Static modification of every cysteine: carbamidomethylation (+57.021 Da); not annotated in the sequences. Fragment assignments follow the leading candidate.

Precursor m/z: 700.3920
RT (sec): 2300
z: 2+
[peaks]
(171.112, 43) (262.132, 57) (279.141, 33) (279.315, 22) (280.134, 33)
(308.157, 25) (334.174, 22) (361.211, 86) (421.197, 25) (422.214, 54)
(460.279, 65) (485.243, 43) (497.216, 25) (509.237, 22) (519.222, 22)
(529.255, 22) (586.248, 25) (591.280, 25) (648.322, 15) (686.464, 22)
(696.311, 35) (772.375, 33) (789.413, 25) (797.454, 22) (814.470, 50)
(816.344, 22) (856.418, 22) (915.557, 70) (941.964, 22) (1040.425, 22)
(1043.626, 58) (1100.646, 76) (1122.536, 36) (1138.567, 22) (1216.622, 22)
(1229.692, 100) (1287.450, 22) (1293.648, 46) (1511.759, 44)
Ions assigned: 361.211 y(3), 460.279 y(4), 686.464 y(6), 915.557 y(8), 1043.626 y(9), 1100.646 y(10), 1229.692 y(11), 171.112 b(2), 485.243 b(5)
Assignment: AVEGQTQLLVVDK - very strong, 99%
Formula: C61H106N16O21 | Monoisotopic mass: 1398.7718 Da | Matched intensity: 39% | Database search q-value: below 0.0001 | Source protein: Na(+)/H(+) exchange regulatory cofactor NHE-RF2 (Nherf2, Q9JHL1) | Taxon: Mus musculus | Observed mass: 1398.769 Da | Stretches of unproven order: A1-V2, T6-Q7, V11-K13

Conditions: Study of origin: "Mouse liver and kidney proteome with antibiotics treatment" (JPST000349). organism=Mus musculus. Proteins were proteolysed with trypsin. Tandem mass spectra were obtained on TripleTOF 5600.